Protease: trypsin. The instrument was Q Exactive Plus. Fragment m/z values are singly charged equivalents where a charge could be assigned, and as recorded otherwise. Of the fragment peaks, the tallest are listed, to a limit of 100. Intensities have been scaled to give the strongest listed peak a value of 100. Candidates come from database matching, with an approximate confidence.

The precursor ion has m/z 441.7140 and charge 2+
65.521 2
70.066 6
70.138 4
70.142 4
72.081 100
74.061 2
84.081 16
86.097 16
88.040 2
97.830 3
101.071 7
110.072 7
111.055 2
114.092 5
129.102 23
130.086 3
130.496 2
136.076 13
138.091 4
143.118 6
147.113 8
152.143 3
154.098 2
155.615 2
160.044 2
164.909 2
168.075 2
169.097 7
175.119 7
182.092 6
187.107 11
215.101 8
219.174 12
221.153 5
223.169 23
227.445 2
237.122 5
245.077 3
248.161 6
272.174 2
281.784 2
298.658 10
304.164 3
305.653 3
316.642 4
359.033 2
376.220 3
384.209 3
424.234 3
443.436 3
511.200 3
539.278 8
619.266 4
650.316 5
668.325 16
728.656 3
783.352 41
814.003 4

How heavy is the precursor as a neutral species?
First m/z − 1.00728, then × 2: 881.413 Da.

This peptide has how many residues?
7 residues.

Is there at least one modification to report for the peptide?
No, there is none to report.

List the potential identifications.
VDEYQTK (99%)

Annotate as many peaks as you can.
y_1+ 147.113, y_2+ 248.161, y_3+ 376.220, y_4+ 539.278, y_5+ 668.325, y_6+ 783.352, b_2+ 215.101, y_1-H2O+ 129.102, y_1-NH3+ 130.086, y_5-H2O+ 650.316, a_2+ 187.107, internal-DE 245.077, V immonium 72.081, T immonium 74.061, K-NH3 immonium 84.081, D immonium 88.040, Q immonium 101.071, Y immonium 136.076

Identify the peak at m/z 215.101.
m/z 215.101 is identified as b_2+, representing the first 2 residues (VD), charge 1+.

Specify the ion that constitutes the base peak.
What appears at m/z 72.081 is V immonium, namely the immonium ion of valine.

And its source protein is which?
Periplasmic chaperone for outer membrane proteins Skp (SAMN05444388_101224, A0A1M5G2K7), residues 65 to 71 (not unique: other genes encoding it, 1).

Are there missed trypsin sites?
Count: 0.